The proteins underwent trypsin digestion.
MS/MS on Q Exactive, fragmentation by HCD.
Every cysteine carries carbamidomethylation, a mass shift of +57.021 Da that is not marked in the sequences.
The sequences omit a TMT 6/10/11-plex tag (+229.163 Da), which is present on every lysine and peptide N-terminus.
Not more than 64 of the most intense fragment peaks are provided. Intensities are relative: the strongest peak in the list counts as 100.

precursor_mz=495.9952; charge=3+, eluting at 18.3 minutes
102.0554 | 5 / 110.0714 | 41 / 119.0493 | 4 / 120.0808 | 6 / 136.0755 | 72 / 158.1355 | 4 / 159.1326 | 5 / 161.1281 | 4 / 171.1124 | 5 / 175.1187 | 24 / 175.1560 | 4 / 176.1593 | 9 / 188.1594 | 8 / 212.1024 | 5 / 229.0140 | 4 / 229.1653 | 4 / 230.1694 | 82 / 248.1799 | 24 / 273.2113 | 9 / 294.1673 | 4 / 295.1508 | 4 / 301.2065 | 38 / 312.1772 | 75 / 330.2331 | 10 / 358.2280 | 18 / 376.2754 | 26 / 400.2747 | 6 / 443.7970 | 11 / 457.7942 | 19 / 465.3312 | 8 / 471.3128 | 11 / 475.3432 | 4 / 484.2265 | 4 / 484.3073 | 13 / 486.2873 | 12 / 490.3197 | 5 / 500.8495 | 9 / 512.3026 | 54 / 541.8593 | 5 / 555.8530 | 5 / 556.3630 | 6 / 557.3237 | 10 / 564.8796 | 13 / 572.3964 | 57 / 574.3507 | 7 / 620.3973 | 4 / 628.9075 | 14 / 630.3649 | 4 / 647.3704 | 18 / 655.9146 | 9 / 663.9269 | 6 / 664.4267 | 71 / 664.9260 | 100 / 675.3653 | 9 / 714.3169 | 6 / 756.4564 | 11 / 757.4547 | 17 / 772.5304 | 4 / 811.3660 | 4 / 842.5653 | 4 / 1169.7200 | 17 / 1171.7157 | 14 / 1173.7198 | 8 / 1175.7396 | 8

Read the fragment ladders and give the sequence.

The precursor's neutral mass is 1484.964 Da, given m/z 495.9952 and charge 3+.

Take water plus a proton (19.018) as the start and read the y series from the C-terminus:
y1 376.2754: +357.2576 = K(+229.16)
y2 475.3432: +99.0678 = V
y3 572.3964: +97.0532 = P
Going from the last y ion to the whole peptide (MH+): 913.57 = a gap (residues unknown)

b series, read from the N-terminus, starting from a proton (1.007):
b1 358.2280: +357.2207 = Q with the terminal +229.16
b2 486.2873: +128.0593 = Q
b3 557.3237: +71.0364 = A

Given the precursor mass, the b ion at 557.3237 and the y ion at 572.3964 break bonds that are 357.26 apart: K(+229.16)

Peptide: QQAKPVK | calculated mass: 1484.965 Da.

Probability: 0.99
Interpreted peaks:
230.1694 tag ion
330.2331 a1
358.2280 b1
376.2754 y1
457.7942 b4++
465.3312 y4++
475.3432 y2
486.2873 b2
490.3197 prec-NH3+++
500.8495 y5++
555.8530 b6++
556.3630 y6-NH3++
557.3237 b3
564.8796 y6++
572.3964 y3